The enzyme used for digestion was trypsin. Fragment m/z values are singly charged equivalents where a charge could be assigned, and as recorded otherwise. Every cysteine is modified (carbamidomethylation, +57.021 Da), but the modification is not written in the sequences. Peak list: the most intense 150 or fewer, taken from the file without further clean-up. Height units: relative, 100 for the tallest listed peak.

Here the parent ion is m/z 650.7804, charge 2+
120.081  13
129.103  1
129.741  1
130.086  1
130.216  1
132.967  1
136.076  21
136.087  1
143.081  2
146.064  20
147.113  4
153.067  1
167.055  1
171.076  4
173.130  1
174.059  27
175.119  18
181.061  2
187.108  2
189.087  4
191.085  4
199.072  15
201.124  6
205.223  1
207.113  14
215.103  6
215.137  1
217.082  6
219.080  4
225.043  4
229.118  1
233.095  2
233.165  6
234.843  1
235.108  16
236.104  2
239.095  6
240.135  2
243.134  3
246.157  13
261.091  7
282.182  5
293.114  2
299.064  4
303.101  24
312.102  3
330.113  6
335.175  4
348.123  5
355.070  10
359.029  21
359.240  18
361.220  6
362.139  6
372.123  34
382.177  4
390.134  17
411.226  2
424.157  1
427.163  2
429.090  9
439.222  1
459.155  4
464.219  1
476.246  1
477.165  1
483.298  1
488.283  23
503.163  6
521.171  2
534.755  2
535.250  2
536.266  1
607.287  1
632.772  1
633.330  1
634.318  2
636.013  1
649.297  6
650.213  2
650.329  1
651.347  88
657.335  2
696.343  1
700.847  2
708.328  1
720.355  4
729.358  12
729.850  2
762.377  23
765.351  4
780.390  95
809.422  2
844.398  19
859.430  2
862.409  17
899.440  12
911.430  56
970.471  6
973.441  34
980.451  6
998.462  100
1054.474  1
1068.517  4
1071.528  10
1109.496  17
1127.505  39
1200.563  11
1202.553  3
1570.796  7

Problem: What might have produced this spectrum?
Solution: (+42.01)-MESMEYELAR, near certain, 99%

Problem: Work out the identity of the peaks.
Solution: 136.076 is imm(Y) | 146.064 is a1 | 174.059 is b1 | 175.119 is y1 | 189.087 is internal ES-CO | 191.085 is internal SM-CO | 199.072 is internal ES-H2O | 215.137 is internal EL-CO | 217.082 is internal ES | 219.080 is internal SM | 233.095 is internal ME-CO | 243.134 is internal EL | 246.157 is y2 | 261.091 is internal ME | 293.114 is internal EY | 303.101 is b2 | 330.113 is internal ESM-H2O | 348.123 is internal ESM | 359.240 is y3 | 362.139 is a3 | 372.123 is b3-H2O | 390.134 is b3 | 424.157 is internal MEY | 477.165 is internal ESME | 488.283 is y4 | 503.163 is b4-H2O | 521.171 is b4 | 633.330 is y5-H2O | 634.318 is y5-NH3 | 762.377 is y6-H2O | 780.390 is y6 | 911.430 is y7 | 980.451 is y8-H2O | 998.462 is y8 | 1109.496 is y9-H2O | 1127.505 is y9

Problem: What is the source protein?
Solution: Egalitarian protein homolog (LOC118275159, A0A2H1W5M0, Spodoptera frugiperda), residues 1 to 10 (not unique: other genes encoding it, 2).

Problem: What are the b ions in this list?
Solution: b1, b2, b3 and b4.

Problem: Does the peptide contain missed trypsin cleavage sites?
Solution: No site was missed.